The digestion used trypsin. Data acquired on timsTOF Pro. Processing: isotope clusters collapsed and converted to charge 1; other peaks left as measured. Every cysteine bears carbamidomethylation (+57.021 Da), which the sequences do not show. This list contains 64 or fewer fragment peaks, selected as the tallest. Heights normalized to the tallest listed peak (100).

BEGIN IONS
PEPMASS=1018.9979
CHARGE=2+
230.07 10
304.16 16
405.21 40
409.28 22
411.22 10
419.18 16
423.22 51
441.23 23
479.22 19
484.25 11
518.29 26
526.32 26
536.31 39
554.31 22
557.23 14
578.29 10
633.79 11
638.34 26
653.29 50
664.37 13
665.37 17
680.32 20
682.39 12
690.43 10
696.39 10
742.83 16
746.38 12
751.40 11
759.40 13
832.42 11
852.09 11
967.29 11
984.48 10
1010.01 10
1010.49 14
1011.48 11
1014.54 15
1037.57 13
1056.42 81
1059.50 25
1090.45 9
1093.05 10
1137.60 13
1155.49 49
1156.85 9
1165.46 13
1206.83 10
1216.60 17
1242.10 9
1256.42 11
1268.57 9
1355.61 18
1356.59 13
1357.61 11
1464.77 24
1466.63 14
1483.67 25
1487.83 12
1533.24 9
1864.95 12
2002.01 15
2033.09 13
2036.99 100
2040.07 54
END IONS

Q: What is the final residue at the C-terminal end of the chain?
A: Arginine, written R.

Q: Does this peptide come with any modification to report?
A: Negative.

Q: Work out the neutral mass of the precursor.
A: 2035.981 Da, obtained as 2 × (m/z − 1.00728).

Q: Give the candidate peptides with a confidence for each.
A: EPLTLQSIVCGWYADER - firm

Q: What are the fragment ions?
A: 304.16 y2, 419.18 y3, 653.29 y5, 1056.42 y8, 1155.49 y9, 1268.57 y10, 1355.61 y11, 1483.67 y12, 441.23 b4, 554.31 b5, 682.39 b6, 1466.63 y12-NH3, 423.22 b4-H2O, 536.31 b5-H2O, 664.37 b6-H2O, 751.40 b7-H2O, 526.32 a5, 1010.49 prec-NH3++

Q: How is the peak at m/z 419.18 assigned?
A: The ion observed at m/z 419.18 is y3. It represents the last 3 residues (DER), charge 1+.

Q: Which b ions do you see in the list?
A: b4, b5 and b6.

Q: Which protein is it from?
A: Uncharacterized protein (Ulbp3, Q3UW27), residues 121 to 137.

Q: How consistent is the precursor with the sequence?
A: From the calculated m/z, 1018.9909, an error of +6.8 ppm follows.